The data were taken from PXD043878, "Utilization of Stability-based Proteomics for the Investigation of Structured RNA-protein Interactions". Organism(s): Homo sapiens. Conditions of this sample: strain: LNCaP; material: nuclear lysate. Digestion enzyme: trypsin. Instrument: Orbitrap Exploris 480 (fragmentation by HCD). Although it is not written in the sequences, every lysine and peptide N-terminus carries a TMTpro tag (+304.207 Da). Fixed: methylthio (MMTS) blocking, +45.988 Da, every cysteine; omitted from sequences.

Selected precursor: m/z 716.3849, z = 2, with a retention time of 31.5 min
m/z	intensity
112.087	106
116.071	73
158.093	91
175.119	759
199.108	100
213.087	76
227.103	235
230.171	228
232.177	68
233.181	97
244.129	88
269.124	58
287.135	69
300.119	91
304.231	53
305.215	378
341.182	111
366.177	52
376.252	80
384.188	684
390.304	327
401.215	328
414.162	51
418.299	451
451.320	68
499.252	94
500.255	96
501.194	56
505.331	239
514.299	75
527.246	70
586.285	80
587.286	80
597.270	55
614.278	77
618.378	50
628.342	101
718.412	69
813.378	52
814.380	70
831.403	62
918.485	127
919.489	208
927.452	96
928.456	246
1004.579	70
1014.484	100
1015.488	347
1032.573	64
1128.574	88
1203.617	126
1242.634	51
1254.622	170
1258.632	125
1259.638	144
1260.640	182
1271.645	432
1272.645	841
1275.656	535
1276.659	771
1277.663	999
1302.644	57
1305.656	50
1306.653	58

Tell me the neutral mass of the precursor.
1430.755 Da [(m/z − 1.00728) × 2].

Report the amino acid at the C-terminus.
Arginine (R).

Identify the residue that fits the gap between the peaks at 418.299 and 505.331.
The residue mass of serine (S) is 87.032, which matches the gap of 87.032.

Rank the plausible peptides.
  ISPDSGGLPER | 99%

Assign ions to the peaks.
Imm-R-NH3 112.087 | y1-NH3 158.093 | y1 175.119 | y2-NH3 287.135 | int(SPD) 300.119 | intact tag 305.215 | y3-NH3 384.188 | a1 390.304 | y3 401.215 | int(PDSGG) 414.162 | b1 418.299 | b2 505.331 | y4 514.299 | int(PDSGGL) 527.246 | y6 628.342 | y8-NH3 813.378 | b7 918.485 | y9 927.452 | y10 1014.484

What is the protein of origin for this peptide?
Far upstream element-binding protein 2 (KHSRP, Q92945), residues 180 to 190.

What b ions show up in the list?
b1, b2 and b7.